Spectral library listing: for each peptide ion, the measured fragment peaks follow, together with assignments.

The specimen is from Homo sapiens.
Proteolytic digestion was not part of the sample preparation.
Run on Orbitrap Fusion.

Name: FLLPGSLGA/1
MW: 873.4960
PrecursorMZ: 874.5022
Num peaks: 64
147.076 13 y2
155.081 79 PG internal
172.108 18
173.128 37 SL-CO internal
183.149 11 LP-CO internal
201.123 54 SL internal
211.144 14 LP internal
212.103 13
214.118 18
224.103 148 PGS-H2O internal
233.165 161 a2
240.134 49 GSL-H2O internal
242.113 368 PGS internal
258.145 27 GSL internal
259.140 11
260.160 40 y3
261.159 202 b2
268.165 22 LPG internal
281.124 11
299.135 12
301.227 11
309.192 112
315.166 18 GSLG internal
320.160 17
327.202 287
329.178 29 y4-H2O
329.222 26
337.187 247
347.192 35 y4
355.197 270 LPGS internal
356.233 14
358.212 15
366.213 27
374.244 29 b3
377.182 28
384.224 52
386.203 20 y5-H2O
389.181 14
394.208 67
404.214 31 y5
412.219 68 PGSLG internal
415.234 12
422.276 15
430.229 35
440.286 32
442.306 12
443.265 21
450.271 22
453.246 16
455.261 21
465.245 39
468.281 28
474.271 36
483.255 106 y6-H2O
501.266 999 y6
569.344 17
570.328 16
587.354 56
596.340 14 y7-H2O
597.339 39 b6-H2O
614.350 152 y7
644.376 11
682.427 11
700.437 20
Confidence in the match: 98%

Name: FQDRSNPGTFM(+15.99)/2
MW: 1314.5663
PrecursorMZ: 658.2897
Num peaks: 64
120.079 240 F immonium
149.027 28
155.081 24 PG internal
165.102 52
166.053 461 y1
173.484 66
214.086 23
221.128 34
238.119 31 PGT-H2O internal
249.123 134 y2-CH4SO
256.129 34 PGT internal
259.107 19 b2-NH3
276.134 38 b2
313.122 348 y2
357.192 44
375.202 22
396.157 17 y3-H2O
403.199 25 PGTF internal
414.168 18 y3
451.710 31 b8^2
453.178 23 y4-H2O
484.713 31
486.234 36
493.228 41 b9-H2O^2
493.720 24 b9-NH3^2
502.233 30 b9^2
504.244 48 y5-CH4SO
547.262 68 b4
550.233 66 y5-H2O
568.243 324 y5
595.270 19
606.299 29 a5
608.775 17
626.796 20
634.294 57 b5
703.314 44
713.297 32
720.341 280 a6
728.330 20
731.311 65 b6-NH3
748.336 999 b6
828.446 68
845.390 58 b7
867.750 18
874.413 91 a8
885.389 22 b8-NH3
902.410 331 b8
931.435 61
957.452 107
958.438 83
959.433 290
975.462 502 a9
985.445 405 b9-H2O
1003.457 435 b9
1010.037 21
1040.443 94 y9
1078.500 39
1087.489 72
1088.514 23
1104.518 192 y10-CH4SO
1106.499 42
1122.530 512 a10
1132.507 24 b10-H2O
1150.522 229 b10
Confidence in the match: 99%

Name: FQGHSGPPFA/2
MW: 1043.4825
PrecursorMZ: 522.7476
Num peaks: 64
101.070 61 Q immonium
110.071 56 H immonium
120.080 507 F immonium
129.102 297
165.102 134
173.128 168
217.134 135 PF-CO internal
226.119 92
233.132 45
237.123 78 y2
245.129 94 PF internal
267.127 57
270.140 67
274.116 47
276.134 54 b2
278.137 48
282.630 158
299.061 84
301.060 162
303.056 55
307.638 59 b6^2
333.160 60 b3
333.654 87
334.176 117 y3
347.159 46 b7-H2O^2
347.651 69 b7-NH3^2
379.172 47 HSGP internal
390.693 71
404.691 73 b8^2
431.229 260 y4
436.192 53
441.193 69
442.218 60
450.174 81
467.200 65
490.729 78
519.229 119
547.227 124
564.253 127
569.250 80
583.262 73
596.260 122 b6-H2O
600.287 55
600.336 55
614.269 660 b6
652.321 66
661.305 206
672.358 85
676.282 47
680.317 74
683.326 544 a7
693.310 82 b7-H2O
698.305 45
711.320 999 b7
716.316 48
717.378 88
751.356 58 y8-H2O
763.351 47
769.366 111 y8
790.358 92 b8-H2O
800.455 64
804.408 107
845.468 145
880.388 55 y9-NH3
Confidence in the match: 99%

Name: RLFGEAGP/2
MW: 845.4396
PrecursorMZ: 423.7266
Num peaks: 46
102.055 19 E immonium
116.070 638 y1
120.081 28 F immonium
127.086 16
129.102 38
157.108 20
173.092 438 y2
173.128 13
173.484 40
183.149 11
187.071 13 GE internal
223.648 10
225.171 62
242.198 16 a2
253.166 42 b2-NH3
270.192 19 b2
337.340 11
378.266 13
389.265 33 a3
400.234 12 b3-NH3
405.174 14 FGEA internal
412.281 11
417.261 50 b3
446.286 22 a4
457.255 31 b4-NH3
474.282 113 b4
558.303 103
575.329 448 a5
585.313 16 b5-H2O
586.298 125 b5-NH3
598.295 21
603.324 999 b5
628.356 50
629.344 60
644.275 15
646.366 367 a6
657.337 24 b6-NH3
668.351 16
670.367 21
674.361 207 b6
685.378 28
686.363 69
703.387 453 a7
713.368 23 b7-H2O
714.356 31 b7-NH3
731.382 340 b7
Confidence in the match: 99%